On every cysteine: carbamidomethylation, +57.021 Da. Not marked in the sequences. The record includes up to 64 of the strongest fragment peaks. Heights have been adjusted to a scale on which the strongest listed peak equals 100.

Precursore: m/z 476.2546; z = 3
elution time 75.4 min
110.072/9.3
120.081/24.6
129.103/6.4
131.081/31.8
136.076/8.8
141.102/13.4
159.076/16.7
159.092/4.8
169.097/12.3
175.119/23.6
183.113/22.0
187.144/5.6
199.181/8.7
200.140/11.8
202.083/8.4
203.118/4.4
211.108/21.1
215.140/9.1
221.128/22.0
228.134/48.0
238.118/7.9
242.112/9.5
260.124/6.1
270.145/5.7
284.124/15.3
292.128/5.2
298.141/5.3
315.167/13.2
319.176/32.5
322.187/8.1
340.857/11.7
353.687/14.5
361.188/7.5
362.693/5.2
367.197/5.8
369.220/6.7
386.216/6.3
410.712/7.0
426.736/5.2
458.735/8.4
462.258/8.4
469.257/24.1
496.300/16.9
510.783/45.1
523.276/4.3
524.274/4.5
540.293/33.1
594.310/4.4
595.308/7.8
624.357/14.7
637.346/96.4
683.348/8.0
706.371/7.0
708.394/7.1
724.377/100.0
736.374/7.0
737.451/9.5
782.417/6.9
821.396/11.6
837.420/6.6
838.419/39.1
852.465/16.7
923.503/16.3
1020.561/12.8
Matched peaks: y1 at 175.119, y4 at 496.300, y5 at 624.357, y6 at 737.451, y6(2+) at 369.220, y7 at 852.465, y7(2+) at 426.736, y8 at 923.503, y8(2+) at 462.258, y9 at 1020.561, y9(2+) at 510.783, b2 at 159.076, b3 at 260.124, b3-H2O at 242.112, a2 at 131.081, internal PAD at 284.124, internal HLA at 322.187, Imm-H at 110.072, Imm-F at 120.081
Sequences that fit:
1. SATFPADIQHLAR | high, 99%
Mods: none
Formula: C63H99N19O19
Calculated mass: 1425.7365 Da
Intensity explained: 29%
Bonds covered: 9 of 12
Specificity: one end was not made by the enzyme
Order taken from the database: S1-A2, H10-A12

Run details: Protein cleavage by trypsin. These are HCD spectra.